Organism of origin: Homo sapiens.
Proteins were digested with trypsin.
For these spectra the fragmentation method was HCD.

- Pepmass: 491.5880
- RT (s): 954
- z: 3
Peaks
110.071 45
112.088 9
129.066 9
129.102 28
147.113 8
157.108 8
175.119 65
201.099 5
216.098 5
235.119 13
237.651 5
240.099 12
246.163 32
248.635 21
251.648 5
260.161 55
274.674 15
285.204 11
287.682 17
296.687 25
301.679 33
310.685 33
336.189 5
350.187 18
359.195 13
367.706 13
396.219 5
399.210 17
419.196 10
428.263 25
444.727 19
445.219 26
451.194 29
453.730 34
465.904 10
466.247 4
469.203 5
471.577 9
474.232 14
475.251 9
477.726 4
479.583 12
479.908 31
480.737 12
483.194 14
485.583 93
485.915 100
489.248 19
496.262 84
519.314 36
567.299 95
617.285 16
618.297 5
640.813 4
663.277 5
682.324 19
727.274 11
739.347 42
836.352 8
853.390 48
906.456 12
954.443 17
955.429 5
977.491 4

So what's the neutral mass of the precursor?
Applying (m/z − 1.00728) × 3 yields 1471.742 Da.

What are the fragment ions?
175.119 [y1 +R], 399.210 [y3 +SH], 496.262 [y4 +P], 248.635 [y4^2], 567.299 [y5 +A], 682.324 [y6 +D], 739.347 [y7 +G], 853.390 [y8 +N], 954.443 [y9 +T], 477.726 [y9^2], 285.204 [b2 +RK], 519.314 [b4 +PH], 260.161 [b4^2], 310.685 [b5^2 +T], 367.706 [b6^2 +N], 396.219 [b7^2 +G], 906.456 [b8 +D], 453.730 [b8^2], 977.491 [b9 +A], 489.248 [b9^2], 157.108 [y1-H2O], 251.648 [b4-NH3^2], 301.679 [b5-H2O^2], 359.195 [b6-NH3^2], 444.727 [b8-H2O^2], 445.219 [b8-NH3^2], 480.737 [b9-NH3^2], 640.813 [b12-H2O^2], 485.583 [precursor-H2O^3], 485.915 [precursor-NH3^3], 216.098 [TN internal], 235.119 [PH internal], 110.071 [H immonium], 112.088 [R-NH3 immonium]

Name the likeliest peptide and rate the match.
RKPHTNGDAPSHR - 99%

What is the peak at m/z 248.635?
The ion y4^2 accounts for m/z 248.635: the last 4 residues (PSHR), charge 2+.

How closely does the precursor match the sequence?
Calculated m/z 491.5870 implies an error of +2.0 ppm.